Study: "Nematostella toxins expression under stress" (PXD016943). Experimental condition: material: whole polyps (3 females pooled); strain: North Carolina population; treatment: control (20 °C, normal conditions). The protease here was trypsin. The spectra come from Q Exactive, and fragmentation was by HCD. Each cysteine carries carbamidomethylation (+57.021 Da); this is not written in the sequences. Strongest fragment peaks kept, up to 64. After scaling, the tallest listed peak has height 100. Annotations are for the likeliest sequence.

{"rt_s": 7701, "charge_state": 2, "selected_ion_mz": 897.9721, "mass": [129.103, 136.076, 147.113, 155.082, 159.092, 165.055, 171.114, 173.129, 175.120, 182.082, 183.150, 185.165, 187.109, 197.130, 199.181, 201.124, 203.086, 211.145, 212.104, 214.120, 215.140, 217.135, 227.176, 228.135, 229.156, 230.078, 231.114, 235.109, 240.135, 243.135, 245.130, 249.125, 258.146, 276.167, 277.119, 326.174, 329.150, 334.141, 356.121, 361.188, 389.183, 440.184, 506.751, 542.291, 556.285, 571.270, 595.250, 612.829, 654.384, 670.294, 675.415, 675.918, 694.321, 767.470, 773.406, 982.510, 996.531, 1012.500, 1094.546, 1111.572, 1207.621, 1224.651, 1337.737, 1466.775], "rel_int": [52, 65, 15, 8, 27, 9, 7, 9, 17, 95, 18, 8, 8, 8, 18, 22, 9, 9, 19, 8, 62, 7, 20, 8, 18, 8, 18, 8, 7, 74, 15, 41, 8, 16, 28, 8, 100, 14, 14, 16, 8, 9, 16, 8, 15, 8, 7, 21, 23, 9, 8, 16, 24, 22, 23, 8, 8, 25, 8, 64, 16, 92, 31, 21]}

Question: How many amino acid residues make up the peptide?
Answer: 15 residues in total.

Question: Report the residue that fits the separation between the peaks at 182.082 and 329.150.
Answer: The gap equals 147.068 and corresponds to phenylalanine (F), which has a residue mass of 147.068.

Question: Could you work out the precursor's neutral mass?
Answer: Computed: 1793.930 Da. Method: (m/z − 1.00728) × 2.

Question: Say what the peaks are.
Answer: 182.082 y1 +Y; 329.150 y2 +F; 243.135 b2 +EI; 571.270 b5 +VND; 1012.500 b9; 506.751 b9²⁺; 1111.572 b10 +V; 556.285 b10²⁺; 1224.651 b11 +L; 612.829 b11²⁺; 1337.737 b12 +I; 1466.775 b13 +E; 440.184 y3-H2O; 1094.546 b10-NH3; 1207.621 b11-NH3; 215.140 a2; 199.181 int. LI-CO; 214.120 int. VN; 227.176 int. LI; 230.078 int. ND; 249.125 int. EF-CO; 277.119 int. EF; 654.384 int. PTKDVL; 136.076 imm(Y)

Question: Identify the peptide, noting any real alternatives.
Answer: EIVNDPTKDVLIEFY [confident, 99%]

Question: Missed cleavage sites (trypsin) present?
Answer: Missed cleavages: 1; C-terminal to K8.

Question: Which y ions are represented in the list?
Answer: y1 and y2.

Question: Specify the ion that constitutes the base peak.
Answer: Peak at m/z 329.150, assigned y2: the last 2 residues (FY), charge 1+.

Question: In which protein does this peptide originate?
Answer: Protein disulfide-isomerase (NEMVEDRAFT_v1g218982, A7SXD7), residues 373 to 387.